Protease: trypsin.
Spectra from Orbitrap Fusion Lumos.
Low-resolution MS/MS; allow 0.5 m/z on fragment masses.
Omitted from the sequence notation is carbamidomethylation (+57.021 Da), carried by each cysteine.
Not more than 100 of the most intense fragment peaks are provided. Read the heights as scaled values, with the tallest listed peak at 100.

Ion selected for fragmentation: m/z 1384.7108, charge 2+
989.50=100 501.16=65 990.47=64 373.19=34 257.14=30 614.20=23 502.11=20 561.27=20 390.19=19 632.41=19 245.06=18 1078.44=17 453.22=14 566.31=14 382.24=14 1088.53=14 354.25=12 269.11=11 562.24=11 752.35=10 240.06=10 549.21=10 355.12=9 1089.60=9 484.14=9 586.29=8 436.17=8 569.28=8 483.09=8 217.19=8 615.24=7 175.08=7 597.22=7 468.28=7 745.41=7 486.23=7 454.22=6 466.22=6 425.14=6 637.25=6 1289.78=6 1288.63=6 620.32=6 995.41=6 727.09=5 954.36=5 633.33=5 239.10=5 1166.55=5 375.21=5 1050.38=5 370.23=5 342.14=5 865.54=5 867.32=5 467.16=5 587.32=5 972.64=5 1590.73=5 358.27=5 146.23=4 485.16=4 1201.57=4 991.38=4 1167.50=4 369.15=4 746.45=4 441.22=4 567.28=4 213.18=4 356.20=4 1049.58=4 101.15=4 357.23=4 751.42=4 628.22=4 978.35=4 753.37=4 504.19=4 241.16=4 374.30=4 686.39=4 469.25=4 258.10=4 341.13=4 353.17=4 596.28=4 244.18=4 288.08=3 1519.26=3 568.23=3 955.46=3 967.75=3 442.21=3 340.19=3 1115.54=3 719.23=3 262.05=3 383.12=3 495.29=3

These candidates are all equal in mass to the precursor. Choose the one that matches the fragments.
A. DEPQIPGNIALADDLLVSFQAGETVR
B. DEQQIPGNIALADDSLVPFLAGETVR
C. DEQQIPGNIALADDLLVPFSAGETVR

Answer: B

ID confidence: firm, 99%
Peak assignments: y1 (175.08); a2 (217.19); b2 (245.06); y2-NH3 (257.14); y3-NH3 (358.27); b3 (373.19); b3 M+1 (374.30); y3 (375.21); b4-H2O (483.09); b4-NH3 (484.14); y4-H2O (486.23); b4 (501.16); b4 M+1 (502.11); y4 (504.19); y5 (561.27); a5 (586.29); b5-H2O (596.28); b5-NH3 (597.22); b5 (614.20); y6 (632.41); y6 M+1 (633.33); y7 (745.41); y7 M+1 (746.45); b9-NH3 (978.35); y9 (989.50); y9 M+1 (990.47); b9 (995.41); b10-NH3 (1049.58); y21^2 (1078.44); y10 (1088.53); y10 M+1 (1089.60); y11 (1201.57); y12 (1288.63); y12 M+1 (1289.78)